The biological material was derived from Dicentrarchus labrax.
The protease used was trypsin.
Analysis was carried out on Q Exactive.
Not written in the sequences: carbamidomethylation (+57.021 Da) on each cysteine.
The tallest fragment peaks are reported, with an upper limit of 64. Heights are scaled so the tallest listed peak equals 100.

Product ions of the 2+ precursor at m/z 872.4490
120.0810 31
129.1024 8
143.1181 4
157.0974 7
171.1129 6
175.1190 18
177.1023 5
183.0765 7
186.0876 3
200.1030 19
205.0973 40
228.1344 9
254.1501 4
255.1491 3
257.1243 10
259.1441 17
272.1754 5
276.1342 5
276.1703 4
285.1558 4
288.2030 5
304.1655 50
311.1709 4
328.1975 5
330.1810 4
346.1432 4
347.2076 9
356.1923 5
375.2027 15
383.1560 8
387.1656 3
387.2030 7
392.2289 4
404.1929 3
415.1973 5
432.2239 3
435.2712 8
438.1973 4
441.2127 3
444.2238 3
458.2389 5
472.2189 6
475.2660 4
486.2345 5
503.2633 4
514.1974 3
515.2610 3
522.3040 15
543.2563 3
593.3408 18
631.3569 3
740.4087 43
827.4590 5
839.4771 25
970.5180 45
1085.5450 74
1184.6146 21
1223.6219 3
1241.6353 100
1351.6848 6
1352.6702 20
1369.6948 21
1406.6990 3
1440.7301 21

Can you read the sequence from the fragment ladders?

Precursor m/z 872.4490, charge 2+, neutral mass 1742.883 Da.

y ions, from the C-terminus, starting at water plus a proton (19.018):
y1 175.1190: +156.1012 = R
y2 288.2030: +113.0840 = L/I
y3 435.2712: +147.0682 = F
y4 522.3040: +87.0328 = S
y5 593.3408: +71.0368 = A
y6 740.4087: +147.0679 = F
y7 839.4771: +99.0684 = V
y8 970.5180: +131.0409 = M
y9 1085.5450: +115.0270 = D
y10 1184.6146: +99.0696 = V
y11 1241.6353: +57.0207 = G
y12 1369.6948: +128.0595 = Q
y13 1440.7301: +71.0353 = A
From the final y ion to the full peptide (MH+): 303.16 = a gap that may be F + R (this step gives no order)

b ions, from the N-terminus, starting at a proton (1.007):
b2 205.0973: +204.0900 = a gap that may be F + G (this step gives no order)
b3 304.1655: +99.0682 = V
b4 375.2027: +71.0372 = A
b5 503.2633: +128.0606 = Q

The steps fix [204.0900]VAQGVDMVFASFLR, where a mass stands for residues that they leave open. L = Leu or Ile.

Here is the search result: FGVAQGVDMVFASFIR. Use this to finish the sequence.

FG weighs 204.090, for the gap of 204.0900.
Total: 1742.881 Da calculated, 1742.883 Da from the precursor.

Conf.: 0.99
Peak assignments: y11 (1241.6353) | y9 (1085.5450) | b3 (304.1655) | y8 (970.5180) | y6 (740.4087) | b2 (205.0973) | F immonium (120.0810) | y7 (839.4771) | y12 (1369.6948) | y13 (1440.7301) | y10 (1184.6146) | y12-NH3 (1352.6702) | internal AQ (200.1030) | y1 (175.1190) | y5 (593.3408) | b4 (375.2027) | y4 (522.3040) | internal AQG (257.1243) | a4 (347.2076) | internal GVA (228.1344) | internal GV-CO (129.1024) | y3 (435.2712) | internal GV (157.0974) | internal VA (171.1129) | y12-H2O (1351.6848) | y2 (288.2030) | internal GVAQ (356.1923) | a2 (177.1023) | b5-NH3 (486.2345) | a3 (276.1703) | b5 (503.2633) | a5 (475.2660) | internal QGV (285.1558) | internal VDM (346.1432) | internal VA-CO (143.1181) | internal QG (186.0876) | b6-NH3 (543.2563) | y11-H2O (1223.6219)